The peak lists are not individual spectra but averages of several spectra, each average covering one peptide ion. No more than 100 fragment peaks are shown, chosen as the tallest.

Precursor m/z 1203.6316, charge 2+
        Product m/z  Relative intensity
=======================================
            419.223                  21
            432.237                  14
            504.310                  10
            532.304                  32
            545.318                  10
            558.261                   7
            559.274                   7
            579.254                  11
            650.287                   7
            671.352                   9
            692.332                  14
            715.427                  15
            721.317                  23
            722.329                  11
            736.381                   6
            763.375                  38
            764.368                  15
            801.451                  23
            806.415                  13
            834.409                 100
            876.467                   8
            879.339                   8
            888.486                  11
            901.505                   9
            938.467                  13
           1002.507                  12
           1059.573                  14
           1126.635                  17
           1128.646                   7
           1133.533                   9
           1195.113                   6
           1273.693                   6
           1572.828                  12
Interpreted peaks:
* 432.237 = y4
* 545.318 = y5
* 715.427 = y7
* 901.505 = y8
* 1059.573 = y10
* 1273.693 = y12
* 1572.828 = y15
* 419.223 = b4
* 532.304 = b5
* 692.332 = b6
* 763.375 = b7
* 834.409 = b8
* 1002.507 = b10
* 1133.533 = b11
* 504.310 = a5
* 806.415 = a8
* 1195.113 = precursor-NH3 2+
* 764.368 = b7 isotope
Candidate peptides:
- LYAAIC[+57.0215]AAPAMTLGTWGLLN[+0.9840]GLK (0.99)
Mods: carbamidomethylation on C6 and deamidation on N20
Elemental formula: C110H176N26O30S2
Calculated monoisotopic mass: 2405.2487 Da
Share of listed intensity explained: 68%
Stretches of unproven order: L1-A4, P9-A10, T12-L13, G14-T15, G17-L18, N20-K23

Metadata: The sample comes from Zea mays. The method of fragmentation was CID.